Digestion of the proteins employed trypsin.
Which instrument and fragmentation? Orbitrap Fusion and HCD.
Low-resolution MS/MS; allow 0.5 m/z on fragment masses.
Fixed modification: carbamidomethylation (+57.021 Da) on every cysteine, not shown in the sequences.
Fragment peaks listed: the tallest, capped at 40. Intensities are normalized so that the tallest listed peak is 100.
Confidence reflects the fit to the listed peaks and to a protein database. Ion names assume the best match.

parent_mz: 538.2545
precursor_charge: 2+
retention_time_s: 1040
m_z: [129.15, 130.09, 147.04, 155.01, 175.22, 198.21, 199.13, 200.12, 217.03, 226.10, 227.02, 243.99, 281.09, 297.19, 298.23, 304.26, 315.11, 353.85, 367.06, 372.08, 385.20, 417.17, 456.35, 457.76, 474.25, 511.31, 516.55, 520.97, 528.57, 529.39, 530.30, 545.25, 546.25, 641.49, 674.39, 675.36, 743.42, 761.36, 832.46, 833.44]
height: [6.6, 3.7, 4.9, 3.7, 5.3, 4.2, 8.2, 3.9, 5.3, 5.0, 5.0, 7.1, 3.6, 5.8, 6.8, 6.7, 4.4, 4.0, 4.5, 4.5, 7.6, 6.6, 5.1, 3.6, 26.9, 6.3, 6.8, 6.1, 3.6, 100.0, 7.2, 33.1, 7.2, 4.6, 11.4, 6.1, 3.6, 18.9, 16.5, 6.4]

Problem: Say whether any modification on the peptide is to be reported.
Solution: None to report.

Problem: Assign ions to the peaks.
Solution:
prec-18(2+): 529.39
y5: 545.25
y4: 474.25
y7: 761.36
y8: 832.46
y6: 674.39
b4-17: 385.20
y5 iso1: 546.25
b2: 243.99
b3-17: 298.23
y2: 304.26
y3: 417.17
y8 iso1: 833.44
y6 iso1: 675.36
b3-18: 297.19
y1: 175.22
b2-18: 226.10
b3: 315.11
y7-18: 743.42

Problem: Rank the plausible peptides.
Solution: QDASEAGIER
Estimated confidence: 0.99

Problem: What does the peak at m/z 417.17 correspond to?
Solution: The identity of the m/z 417.17 peak is y3: the last 3 residues (IER), charge 1+.

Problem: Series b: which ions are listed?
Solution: b2 and b3.

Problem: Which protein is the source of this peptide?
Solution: Methylthioribose-1-phosphate isomerase (mtnA, B7KZ66), residues 72 to 81.

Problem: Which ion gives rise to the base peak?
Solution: m/z 529.39 is identified as prec-18(2+), representing the whole peptide after loss of water.